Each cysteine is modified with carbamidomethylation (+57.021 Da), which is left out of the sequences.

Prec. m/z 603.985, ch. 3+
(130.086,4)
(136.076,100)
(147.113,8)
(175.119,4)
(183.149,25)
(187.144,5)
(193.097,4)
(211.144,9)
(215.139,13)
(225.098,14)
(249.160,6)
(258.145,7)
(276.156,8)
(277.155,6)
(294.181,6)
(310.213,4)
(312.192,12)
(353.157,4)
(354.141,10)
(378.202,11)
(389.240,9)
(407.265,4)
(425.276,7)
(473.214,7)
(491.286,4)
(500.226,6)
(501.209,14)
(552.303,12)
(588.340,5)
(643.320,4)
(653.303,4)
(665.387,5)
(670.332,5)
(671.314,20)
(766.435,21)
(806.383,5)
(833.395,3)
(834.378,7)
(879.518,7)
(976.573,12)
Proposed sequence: HSQ(deam)FLGYPITLYLEK [toss-up, 50%]; alternatively HSQ(deam)FIGYPITLYLEK [toss-up, 50%]
Measured neutral mass: 1808.933 Da
Fragment annotation, assuming the first:
(130.086,4) y1-NH3
(136.076,100) imm. Y
(147.113,8) y1
(175.119,4) ?
(183.149,25) internal-PI-CO
(187.144,5) internal-IT-CO
(193.097,4) ?
(211.144,9) internal-PI
(215.139,13) internal-IT
(225.098,14) b2
(249.160,6) internal-LY-CO
(258.145,7) y2-H2O
(276.156,8) y2
(277.155,6) internal-LY
(294.181,6) internal-PIT-H2O
(310.213,4) ?
(312.192,12) internal-PIT
(353.157,4) ?
(354.141,10) b3
(378.202,11) internal-TLY
(389.240,9) y3
(407.265,4) ?
(425.276,7) internal-PITL
(473.214,7) a4
(491.286,4) internal-ITLY
(500.226,6) ?
(501.209,14) b4
(552.303,12) y4
(588.340,5) internal-PITLY
(643.320,4) a6
(653.303,4) b6-H2O
(665.387,5) y5
(670.332,5) ?
(671.314,20) b6
(766.435,21) y6
(806.383,5) a7
(833.395,3) ?
(834.378,7) b7
(879.518,7) y7
(976.573,12) y8

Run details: The material is from Homo sapiens. Experimental condition: clinical group: histologically normal; time: fetal; material: ovary; extract: SDS-PAGE gel protein fractionation; method: gel fractionation, LTQ Orbitrap Velos; fraction: 09. Proteolysis was carried out with trypsin. The experiment used HCD for fragmentation.